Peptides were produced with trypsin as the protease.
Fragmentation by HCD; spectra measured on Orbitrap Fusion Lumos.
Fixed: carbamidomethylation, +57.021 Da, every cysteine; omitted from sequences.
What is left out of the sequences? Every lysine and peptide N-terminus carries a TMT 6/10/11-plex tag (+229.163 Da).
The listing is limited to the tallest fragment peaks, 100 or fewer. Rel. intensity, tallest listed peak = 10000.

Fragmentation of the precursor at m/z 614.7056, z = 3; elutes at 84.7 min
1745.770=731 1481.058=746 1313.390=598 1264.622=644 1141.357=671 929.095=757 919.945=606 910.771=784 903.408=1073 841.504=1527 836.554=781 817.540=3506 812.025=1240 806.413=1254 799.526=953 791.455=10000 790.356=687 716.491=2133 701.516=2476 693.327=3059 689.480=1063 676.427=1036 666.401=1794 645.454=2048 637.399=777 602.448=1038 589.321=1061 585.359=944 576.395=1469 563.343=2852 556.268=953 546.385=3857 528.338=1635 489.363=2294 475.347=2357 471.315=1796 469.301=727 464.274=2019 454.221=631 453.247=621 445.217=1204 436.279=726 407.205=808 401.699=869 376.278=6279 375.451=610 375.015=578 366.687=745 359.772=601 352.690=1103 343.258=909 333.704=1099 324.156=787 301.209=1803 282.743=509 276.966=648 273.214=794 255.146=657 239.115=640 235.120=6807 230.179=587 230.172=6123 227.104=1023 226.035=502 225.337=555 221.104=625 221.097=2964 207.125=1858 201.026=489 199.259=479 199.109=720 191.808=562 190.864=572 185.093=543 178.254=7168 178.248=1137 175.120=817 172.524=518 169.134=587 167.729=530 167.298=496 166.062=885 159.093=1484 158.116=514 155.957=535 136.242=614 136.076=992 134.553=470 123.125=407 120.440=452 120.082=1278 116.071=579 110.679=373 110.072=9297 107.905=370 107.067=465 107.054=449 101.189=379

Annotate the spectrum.
y1 = 376.278, y2 = 475.347, y3 = 546.385, y4 = 645.454, y5 = 716.491, y6 = 817.540, b1 = 301.209, b2 = 464.274, b3 = 563.343, b4 = 676.427, b5 = 791.455, y6-18 = 799.526, a1 = 273.214, a2 = 436.279, int PHTA = 407.205, immonium H = 110.072, immonium Y = 136.076, whole tag = 230.172

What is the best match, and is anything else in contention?
AYVLDPHTAVAVK
P(correct): 0.99